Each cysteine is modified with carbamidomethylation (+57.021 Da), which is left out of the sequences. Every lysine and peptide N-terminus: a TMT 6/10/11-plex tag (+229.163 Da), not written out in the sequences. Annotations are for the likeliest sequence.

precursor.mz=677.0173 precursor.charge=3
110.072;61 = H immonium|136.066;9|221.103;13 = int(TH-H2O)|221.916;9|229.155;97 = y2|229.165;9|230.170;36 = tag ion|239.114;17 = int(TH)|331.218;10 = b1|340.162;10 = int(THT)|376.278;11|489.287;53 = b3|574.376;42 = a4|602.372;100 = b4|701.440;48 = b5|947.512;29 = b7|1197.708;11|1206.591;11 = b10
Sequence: TTGIVMDSGDGVTHTVPI
Probability correct: 0.90
Elemental formula: C84[13C]4H146N21[15N]O30S
Precursor mass error: -4.9 ppm
Matched intensity: 92%
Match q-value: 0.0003
Neutral mass: 2028.030 Da
Peptide ends: one end was not made by the enzyme
Order not shown by the fragments: T2-G3, M6-D7, S8-D10, G11-V16, P17-I18

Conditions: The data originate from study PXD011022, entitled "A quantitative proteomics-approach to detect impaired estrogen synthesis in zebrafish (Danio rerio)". The biological material was derived from Danio rerio. Protein digestion was performed with trypsin. Which instrument? Q Exactive.